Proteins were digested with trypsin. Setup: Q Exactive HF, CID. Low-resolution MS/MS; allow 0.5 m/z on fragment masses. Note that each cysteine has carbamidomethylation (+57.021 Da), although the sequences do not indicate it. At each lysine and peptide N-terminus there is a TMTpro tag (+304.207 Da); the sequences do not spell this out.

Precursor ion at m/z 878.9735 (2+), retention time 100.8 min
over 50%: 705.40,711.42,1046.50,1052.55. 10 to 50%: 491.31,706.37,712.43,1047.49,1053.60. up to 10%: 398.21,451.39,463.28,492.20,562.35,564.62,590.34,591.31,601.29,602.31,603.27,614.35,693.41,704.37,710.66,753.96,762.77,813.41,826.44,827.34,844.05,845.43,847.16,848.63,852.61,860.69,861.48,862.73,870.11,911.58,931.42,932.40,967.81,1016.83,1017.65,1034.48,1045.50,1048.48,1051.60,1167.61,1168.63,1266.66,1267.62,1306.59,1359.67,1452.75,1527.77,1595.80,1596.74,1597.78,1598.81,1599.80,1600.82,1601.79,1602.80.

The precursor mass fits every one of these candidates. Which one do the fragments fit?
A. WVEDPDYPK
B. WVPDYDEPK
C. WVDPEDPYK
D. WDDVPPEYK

C, peptide WVDPEDPYK. The matched b and y ions number 10 for A, 6 for B, 13 for C and 5 for D.

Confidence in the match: very strong
Interpreted peaks:
- 711.42: y3
- 705.40: b3
- 1052.55: y6
- 1046.50: b6
- 1047.49: b6 M+1
- 1053.60: y6 M+1
- 712.43: y3 M+1
- 706.37: b3 M+1
- 491.31: b1
- 451.39: y1
- 590.34: b2
- 826.44: y4
- 1266.66: y8
- 1167.61: y7
- 931.42: b5
- 870.11: p-18(2+)
- 463.28: a1
- 1306.59: b8
- 1267.62: y8 M+1
- 1168.63: y7 M+1
- 614.35: y2
- 827.34: y4 M+1
- 492.20: b1 M+1
- 932.40: b5 M+1
- 591.31: b2 M+1